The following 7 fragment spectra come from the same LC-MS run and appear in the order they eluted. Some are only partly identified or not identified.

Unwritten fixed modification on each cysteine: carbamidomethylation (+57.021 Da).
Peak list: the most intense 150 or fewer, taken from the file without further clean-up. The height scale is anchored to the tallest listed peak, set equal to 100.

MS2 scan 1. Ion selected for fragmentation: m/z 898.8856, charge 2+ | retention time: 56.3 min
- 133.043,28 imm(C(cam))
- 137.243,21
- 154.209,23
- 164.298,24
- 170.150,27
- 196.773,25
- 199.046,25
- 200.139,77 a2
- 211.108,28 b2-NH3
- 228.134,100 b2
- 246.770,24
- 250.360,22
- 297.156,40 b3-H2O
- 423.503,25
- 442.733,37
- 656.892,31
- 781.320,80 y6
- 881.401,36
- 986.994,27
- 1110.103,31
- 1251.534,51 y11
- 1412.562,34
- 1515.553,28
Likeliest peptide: NLSACGGQEVCEDMVK (confidence 60%); alternatively other (confidence 40%)

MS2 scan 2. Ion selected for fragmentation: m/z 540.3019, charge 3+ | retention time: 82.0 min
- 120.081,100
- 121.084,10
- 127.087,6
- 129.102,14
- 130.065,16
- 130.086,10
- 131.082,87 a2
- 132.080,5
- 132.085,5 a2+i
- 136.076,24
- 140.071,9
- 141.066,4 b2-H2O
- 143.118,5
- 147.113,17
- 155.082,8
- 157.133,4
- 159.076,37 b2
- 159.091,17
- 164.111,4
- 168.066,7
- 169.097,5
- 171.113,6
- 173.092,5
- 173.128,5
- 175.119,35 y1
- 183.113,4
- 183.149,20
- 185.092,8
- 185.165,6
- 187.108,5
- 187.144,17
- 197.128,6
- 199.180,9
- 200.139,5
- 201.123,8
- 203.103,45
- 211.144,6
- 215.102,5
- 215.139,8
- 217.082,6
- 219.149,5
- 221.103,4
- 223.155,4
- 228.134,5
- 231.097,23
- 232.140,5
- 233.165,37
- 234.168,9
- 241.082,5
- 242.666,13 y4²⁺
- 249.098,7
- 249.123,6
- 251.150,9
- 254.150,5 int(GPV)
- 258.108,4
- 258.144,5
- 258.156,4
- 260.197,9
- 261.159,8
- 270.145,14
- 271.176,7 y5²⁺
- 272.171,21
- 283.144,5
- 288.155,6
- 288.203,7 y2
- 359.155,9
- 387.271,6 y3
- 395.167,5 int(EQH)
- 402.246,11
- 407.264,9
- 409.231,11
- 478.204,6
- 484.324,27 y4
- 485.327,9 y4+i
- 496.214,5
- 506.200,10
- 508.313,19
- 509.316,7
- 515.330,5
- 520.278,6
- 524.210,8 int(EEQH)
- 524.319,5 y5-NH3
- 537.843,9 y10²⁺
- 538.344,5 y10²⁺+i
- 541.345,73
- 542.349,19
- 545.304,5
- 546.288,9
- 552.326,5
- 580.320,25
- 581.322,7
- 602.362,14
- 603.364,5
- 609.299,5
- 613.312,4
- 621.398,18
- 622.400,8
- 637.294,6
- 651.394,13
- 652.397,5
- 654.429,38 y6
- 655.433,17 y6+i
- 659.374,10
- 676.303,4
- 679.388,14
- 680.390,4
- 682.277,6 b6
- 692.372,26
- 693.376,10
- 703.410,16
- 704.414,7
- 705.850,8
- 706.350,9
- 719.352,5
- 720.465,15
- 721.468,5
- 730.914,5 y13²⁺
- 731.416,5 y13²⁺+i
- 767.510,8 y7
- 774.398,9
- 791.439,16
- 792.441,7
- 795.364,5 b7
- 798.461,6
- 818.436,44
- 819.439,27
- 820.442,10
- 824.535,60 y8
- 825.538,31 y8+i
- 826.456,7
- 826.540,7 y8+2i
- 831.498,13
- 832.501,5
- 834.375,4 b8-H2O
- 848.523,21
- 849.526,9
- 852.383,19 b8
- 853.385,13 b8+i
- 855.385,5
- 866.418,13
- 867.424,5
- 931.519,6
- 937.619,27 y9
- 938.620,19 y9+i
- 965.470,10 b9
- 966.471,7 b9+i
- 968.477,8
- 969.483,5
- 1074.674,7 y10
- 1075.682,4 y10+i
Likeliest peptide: SAEEQHLGILGPVLR (confidence 99%)
Species: Dicentrarchus labrax
Likely interfering peptide: FLDTSIGIGR, 2+, precursor 539.80. Ions: y2 (232.14), b2 (261.16), y4 (402.25), y5 (515.33), y6 (602.36), y7 (703.41), y8 (818.44), y9 (931.52)

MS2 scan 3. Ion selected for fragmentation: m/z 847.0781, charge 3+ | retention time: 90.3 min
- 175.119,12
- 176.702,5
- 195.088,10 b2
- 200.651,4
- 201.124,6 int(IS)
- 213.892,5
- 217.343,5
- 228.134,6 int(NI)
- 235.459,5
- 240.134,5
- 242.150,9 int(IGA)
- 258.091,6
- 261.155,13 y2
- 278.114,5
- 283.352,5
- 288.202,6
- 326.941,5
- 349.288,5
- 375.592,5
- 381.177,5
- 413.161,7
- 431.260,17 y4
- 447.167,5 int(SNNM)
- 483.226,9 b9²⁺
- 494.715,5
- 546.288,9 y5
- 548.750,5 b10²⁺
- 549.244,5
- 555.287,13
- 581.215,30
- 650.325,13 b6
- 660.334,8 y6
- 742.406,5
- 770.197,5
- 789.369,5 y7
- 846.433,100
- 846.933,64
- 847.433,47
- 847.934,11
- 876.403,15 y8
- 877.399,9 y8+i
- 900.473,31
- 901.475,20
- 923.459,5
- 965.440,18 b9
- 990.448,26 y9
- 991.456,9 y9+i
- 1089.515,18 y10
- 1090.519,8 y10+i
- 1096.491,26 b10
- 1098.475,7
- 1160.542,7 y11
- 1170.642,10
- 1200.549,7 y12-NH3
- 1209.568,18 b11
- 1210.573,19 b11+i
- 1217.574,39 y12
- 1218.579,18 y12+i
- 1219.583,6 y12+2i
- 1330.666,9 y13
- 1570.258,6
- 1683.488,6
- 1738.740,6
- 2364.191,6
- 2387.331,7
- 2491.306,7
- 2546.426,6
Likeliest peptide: GHLDNISNNMLIGAVNSENDGINK (confidence 99%)
Species: Dicentrarchus labrax

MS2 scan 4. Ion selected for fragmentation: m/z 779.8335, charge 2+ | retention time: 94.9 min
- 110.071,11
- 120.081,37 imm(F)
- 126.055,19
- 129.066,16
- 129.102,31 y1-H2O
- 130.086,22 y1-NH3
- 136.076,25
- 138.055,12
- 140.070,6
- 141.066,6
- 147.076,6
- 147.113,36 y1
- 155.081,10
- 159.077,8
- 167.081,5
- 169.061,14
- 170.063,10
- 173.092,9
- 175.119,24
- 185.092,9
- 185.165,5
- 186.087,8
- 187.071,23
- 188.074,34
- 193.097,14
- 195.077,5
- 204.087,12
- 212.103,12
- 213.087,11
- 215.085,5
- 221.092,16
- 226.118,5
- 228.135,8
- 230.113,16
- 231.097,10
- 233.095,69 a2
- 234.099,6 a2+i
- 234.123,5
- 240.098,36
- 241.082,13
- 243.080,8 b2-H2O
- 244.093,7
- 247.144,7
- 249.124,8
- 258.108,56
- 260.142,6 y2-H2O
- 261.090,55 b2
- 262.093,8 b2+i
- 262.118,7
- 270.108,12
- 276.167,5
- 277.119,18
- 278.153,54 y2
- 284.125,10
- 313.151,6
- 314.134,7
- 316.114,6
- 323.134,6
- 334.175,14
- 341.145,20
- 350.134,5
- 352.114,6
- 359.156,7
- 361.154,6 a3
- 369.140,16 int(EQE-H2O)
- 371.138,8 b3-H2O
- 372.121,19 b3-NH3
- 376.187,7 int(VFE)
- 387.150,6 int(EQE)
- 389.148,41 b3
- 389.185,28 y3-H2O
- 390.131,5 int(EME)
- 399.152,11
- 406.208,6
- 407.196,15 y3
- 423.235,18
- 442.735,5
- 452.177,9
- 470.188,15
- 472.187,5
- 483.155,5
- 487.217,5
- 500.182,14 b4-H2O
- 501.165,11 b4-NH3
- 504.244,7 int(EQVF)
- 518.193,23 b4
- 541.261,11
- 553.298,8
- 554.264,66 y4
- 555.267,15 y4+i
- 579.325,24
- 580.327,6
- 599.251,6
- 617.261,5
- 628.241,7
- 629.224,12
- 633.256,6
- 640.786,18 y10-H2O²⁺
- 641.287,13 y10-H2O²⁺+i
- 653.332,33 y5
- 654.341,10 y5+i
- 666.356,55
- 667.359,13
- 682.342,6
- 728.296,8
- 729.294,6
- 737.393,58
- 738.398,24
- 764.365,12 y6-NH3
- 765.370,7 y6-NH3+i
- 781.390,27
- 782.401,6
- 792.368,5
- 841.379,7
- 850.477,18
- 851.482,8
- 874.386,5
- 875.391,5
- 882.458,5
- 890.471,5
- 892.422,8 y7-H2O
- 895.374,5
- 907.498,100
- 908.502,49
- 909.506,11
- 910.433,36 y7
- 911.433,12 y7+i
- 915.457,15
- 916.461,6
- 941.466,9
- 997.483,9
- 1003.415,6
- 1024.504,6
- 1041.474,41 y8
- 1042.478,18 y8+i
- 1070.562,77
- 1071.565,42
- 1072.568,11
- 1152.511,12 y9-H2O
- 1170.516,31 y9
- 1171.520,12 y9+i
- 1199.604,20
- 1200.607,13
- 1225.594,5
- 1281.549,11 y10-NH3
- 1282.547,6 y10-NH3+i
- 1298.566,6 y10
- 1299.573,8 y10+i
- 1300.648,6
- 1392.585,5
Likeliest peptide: MEQEMEQVFEMK (confidence 99%)
Species: Dicentrarchus labrax

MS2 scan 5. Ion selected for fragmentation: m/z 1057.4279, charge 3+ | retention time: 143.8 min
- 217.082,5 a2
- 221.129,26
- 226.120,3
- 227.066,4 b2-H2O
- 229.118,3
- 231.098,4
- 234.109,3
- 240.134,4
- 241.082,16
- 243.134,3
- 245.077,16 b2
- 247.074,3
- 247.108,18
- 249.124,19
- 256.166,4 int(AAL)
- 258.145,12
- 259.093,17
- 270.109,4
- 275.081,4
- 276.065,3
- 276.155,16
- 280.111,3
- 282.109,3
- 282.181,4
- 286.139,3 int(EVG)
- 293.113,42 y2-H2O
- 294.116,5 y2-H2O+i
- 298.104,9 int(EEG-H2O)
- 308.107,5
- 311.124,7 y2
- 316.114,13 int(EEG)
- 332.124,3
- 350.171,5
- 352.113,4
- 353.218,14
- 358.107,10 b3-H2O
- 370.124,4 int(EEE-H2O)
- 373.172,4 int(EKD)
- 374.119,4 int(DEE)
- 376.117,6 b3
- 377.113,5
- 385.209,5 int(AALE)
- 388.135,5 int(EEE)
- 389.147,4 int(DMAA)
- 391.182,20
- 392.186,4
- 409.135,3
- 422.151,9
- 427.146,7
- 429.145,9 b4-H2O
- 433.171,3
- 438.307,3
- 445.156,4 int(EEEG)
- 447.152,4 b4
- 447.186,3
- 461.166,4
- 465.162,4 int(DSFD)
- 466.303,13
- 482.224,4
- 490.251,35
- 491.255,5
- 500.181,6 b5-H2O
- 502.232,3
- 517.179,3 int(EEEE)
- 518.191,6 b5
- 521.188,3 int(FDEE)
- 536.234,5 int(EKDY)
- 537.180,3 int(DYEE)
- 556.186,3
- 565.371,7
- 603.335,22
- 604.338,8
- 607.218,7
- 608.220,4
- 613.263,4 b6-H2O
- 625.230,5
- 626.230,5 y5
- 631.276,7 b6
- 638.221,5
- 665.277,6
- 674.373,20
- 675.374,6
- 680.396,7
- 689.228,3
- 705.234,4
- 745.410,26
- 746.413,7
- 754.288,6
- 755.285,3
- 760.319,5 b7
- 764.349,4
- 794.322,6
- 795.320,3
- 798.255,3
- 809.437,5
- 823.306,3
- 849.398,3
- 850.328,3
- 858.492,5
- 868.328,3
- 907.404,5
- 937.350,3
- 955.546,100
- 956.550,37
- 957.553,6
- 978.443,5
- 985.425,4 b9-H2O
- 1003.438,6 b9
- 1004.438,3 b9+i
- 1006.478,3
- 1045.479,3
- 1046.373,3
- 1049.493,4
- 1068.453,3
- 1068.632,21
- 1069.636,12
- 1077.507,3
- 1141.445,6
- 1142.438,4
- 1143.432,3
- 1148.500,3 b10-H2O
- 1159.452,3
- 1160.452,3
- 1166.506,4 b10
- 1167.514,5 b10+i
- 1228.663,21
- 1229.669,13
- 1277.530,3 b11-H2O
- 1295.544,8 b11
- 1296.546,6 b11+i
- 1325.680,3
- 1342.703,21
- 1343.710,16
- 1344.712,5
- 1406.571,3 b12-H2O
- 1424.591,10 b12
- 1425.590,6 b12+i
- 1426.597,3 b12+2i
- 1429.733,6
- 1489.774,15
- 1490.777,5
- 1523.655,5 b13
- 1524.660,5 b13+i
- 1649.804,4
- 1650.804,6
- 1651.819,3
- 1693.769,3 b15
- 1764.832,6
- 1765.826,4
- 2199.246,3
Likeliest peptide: EDMAALEKDYEEVGLDSFDEEEEGEEY (confidence 99%)
Species: Dicentrarchus labrax

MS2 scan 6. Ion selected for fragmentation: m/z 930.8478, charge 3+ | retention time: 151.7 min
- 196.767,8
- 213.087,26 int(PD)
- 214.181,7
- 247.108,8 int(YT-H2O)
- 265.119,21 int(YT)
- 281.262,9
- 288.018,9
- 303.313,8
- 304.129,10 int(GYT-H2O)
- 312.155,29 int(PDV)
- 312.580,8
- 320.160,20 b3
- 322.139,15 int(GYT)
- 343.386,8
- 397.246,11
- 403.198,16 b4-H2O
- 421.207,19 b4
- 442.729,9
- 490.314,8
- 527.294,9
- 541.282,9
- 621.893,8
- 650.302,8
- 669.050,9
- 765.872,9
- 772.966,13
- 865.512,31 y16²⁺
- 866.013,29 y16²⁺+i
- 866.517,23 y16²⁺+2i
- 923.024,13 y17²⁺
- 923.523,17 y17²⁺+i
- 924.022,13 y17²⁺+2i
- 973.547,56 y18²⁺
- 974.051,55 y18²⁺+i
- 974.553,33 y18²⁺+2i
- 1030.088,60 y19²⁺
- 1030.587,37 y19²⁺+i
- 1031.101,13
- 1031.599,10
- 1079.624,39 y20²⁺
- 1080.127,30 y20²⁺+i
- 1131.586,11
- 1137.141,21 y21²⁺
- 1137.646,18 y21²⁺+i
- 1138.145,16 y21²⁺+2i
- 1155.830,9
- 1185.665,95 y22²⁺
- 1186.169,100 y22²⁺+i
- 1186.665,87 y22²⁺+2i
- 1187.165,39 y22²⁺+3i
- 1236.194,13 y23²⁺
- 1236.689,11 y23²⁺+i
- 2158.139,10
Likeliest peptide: VGYTPDVLTDSVAELTVALLLTTSRR (confidence 90%)
Species: Dicentrarchus labrax

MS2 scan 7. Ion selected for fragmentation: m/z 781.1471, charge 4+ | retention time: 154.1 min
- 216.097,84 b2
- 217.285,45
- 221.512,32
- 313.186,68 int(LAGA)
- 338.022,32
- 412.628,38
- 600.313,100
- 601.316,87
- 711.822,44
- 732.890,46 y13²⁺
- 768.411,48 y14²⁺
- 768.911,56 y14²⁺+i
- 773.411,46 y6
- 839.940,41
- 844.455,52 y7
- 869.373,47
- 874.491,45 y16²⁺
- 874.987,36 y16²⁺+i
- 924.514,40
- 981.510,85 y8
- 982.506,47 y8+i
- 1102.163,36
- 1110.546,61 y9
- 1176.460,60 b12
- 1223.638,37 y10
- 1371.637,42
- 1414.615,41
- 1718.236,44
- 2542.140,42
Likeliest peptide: SQDDEIGDGTTGVVVLAGALLEHAEQLLDR (confidence 90%)

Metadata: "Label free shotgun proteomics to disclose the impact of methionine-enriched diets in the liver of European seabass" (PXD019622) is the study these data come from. Taxon: Dicentrarchus labrax. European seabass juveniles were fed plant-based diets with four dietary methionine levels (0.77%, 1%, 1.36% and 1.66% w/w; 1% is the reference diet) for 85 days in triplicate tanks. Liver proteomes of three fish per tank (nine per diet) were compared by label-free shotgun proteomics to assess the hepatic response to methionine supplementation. The sample: material: liver; time: 85 days of feeding. Enzyme: trypsin. Spectra were acquired on Q Exactive.